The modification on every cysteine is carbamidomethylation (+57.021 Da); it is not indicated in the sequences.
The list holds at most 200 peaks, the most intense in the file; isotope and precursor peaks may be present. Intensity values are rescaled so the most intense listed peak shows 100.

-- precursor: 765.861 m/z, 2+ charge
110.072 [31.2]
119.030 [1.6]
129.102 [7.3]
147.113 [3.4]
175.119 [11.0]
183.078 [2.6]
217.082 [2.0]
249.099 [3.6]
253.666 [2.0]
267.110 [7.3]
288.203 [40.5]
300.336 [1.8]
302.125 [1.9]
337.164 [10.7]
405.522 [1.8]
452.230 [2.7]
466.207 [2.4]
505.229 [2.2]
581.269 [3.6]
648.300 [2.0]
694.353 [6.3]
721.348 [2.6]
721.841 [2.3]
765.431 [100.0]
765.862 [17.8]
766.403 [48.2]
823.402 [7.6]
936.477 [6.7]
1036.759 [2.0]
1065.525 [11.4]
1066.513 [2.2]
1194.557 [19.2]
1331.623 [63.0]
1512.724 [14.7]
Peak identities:
y1+ +R: 175.119
y3+ +YN: 452.230
y4+ +E: 581.269
y5+ +L: 694.353
y6+ +E: 823.402
y7+ +L: 936.477
y8+ +E: 1065.525
y9+ +E: 1194.557
y10+ +H: 1331.623
b3+ +AQH: 337.164
b4+ +E: 466.207
y11-H2O++: 721.348
b2-NH3+: 183.078
prec++: 765.862
HE-H2O internal: 249.099
HE internal: 267.110
H immonium: 110.072
Leading candidate: AQHEELELEYNR (secure)
Modifications: none | Calculated monoisotopic mass: 1529.7110 Da | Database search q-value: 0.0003 | Order taken from the database: A1-Q2, Y10-N11

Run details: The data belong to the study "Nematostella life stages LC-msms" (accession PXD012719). Organism(s): Nematostella vectensis. Proteolysis was carried out with trypsin. The instrument in this experiment was Q Exactive. Fragments with a clear isotope pattern were recalculated as singly charged ions.